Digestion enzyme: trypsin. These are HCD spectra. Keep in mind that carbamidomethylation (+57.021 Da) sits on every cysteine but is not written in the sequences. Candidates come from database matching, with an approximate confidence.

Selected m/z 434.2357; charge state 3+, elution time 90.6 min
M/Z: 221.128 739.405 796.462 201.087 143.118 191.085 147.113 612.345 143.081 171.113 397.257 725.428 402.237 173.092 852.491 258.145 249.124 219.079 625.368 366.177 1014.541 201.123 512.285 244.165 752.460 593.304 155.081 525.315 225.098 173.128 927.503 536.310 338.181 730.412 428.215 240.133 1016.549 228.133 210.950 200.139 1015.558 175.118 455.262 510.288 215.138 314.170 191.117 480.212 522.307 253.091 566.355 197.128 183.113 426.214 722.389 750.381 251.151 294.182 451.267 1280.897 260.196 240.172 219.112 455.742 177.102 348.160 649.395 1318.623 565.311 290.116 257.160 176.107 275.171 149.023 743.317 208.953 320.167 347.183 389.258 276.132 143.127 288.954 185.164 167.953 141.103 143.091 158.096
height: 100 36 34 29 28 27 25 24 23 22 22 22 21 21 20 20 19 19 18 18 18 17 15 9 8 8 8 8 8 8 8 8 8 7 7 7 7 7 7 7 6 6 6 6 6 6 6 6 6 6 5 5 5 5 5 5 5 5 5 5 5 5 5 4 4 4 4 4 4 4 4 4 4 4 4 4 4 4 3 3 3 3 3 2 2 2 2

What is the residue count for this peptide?
Residue count: 11.

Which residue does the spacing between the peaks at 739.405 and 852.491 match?
Here the gap is 113.086, a match for leucine or isoleucine (L/I) with its residue mass of 113.084.

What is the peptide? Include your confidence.
TFAEINLDHLK
Match probability: 0.99

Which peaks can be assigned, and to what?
[(147.113, "y1"), (221.128, "a2"), (249.124, "b2"), (260.196, "y2"), (314.170, "int(AEI)"), (366.177, "int(LDH)"), (397.257, "y3"), (428.215, "int(AEIN)"), (512.285, "y4"), (625.368, "y5"), (722.389, "y6-NH3"), (739.405, "y6"), (852.491, "y7")]

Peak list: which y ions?
y1, y2, y3, y4, y5, y6 and y7.

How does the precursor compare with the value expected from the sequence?
Theory gives m/z 434.2347; the error is then +2.3 ppm.

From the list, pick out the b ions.
b2.

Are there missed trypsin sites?
None were missed.